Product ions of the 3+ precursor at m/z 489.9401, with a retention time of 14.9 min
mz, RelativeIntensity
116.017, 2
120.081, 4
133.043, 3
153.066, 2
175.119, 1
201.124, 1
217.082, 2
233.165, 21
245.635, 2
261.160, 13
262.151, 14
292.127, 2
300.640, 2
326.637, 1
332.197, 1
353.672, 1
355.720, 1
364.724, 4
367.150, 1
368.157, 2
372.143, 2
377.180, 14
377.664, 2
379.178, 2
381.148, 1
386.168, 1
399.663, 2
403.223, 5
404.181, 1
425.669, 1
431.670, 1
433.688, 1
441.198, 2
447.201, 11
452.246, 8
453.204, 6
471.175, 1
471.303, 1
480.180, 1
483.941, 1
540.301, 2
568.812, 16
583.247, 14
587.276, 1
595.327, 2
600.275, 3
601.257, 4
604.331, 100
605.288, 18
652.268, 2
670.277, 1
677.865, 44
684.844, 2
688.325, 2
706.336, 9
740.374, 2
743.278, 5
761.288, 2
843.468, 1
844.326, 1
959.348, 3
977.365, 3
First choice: IFAGVHDEKAKPR
P(correct): 99%
Alternatives: none
Modifications: none
Elemental formula: C66H106N20O18
Theoretical neutral mass: 1466.7994 Da
Share of listed intensity explained: 59%
Cleavages seen: 8 of 12
Observed mass: 1466.798 Da
Explained peaks: 604.331 is y11^2 | 677.865 is y12^2 | 233.165 is a2 | 568.812 is y10^2 | 261.160 is b2 | 452.246 is y12^3 | 403.223 is y11^3 | 120.081 is F immonium | 364.724 is y6^2 | 740.374 is b7 | 540.301 is y9^2 | 595.327 is y11-18^2 | 332.197 is b3 | 483.941 is precursor-18^3 | 471.303 is y4 | 355.720 is y6-18^2 | 843.468 is y7 | 175.119 is y1

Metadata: Recorded for this sample: run type: standard. MS/MS fragmentation: HCD. Material: synthetic peptides.